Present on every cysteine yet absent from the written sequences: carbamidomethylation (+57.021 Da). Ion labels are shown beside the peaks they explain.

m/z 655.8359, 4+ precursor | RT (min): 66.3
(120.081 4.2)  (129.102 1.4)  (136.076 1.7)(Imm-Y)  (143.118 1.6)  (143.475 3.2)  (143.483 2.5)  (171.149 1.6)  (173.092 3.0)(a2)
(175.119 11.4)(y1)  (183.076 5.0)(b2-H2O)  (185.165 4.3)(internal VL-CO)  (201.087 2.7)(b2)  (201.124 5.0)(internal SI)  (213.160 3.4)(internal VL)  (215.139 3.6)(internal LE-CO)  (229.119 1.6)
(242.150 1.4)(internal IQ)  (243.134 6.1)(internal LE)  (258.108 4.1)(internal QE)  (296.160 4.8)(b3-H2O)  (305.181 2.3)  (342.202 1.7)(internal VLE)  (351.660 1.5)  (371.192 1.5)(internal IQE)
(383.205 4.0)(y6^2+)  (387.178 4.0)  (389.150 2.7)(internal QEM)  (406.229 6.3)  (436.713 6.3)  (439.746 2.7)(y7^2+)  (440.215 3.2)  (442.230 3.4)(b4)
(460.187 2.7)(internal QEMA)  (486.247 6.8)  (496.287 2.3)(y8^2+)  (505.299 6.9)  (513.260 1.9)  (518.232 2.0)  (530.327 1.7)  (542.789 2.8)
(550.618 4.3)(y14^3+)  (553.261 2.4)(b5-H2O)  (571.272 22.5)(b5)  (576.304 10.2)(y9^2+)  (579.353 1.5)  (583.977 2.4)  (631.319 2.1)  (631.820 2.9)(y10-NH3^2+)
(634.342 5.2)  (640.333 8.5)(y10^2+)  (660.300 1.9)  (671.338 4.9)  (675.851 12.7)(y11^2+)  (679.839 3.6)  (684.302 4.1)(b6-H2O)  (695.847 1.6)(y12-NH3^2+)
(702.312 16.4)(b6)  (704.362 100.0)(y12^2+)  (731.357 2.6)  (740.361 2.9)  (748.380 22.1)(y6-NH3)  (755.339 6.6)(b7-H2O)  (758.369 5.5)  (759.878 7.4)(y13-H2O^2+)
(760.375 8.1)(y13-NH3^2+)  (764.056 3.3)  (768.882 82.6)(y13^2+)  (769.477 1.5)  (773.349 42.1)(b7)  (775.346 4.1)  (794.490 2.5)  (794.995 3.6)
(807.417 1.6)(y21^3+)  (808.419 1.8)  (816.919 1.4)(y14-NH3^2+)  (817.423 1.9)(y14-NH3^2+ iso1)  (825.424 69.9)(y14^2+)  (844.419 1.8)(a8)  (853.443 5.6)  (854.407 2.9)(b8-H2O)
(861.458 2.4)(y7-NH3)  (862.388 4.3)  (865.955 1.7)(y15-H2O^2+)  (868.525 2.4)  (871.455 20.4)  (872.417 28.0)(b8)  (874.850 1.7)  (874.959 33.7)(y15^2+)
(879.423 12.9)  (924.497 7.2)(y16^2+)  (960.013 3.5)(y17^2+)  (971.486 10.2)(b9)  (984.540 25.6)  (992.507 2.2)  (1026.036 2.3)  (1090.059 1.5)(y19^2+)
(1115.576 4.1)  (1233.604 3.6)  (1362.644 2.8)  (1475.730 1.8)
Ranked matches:
1) (ac)-ASIQEMAVVLEGAQCIIGYRVDR (leaning, 80%)
2) something unlisted (doubtful, 20%)
Neutral mass: 2619.314 Da

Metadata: The analysed material came from Caenorhabditis elegans. Experimental condition: treatment: BS3 cross-linking; dose: 0.5 mM BS3; extract: in-gel trypsin digest of cross-linked bands. The proteins had been digested by trypsin. Data were collected on Orbitrap Ascend.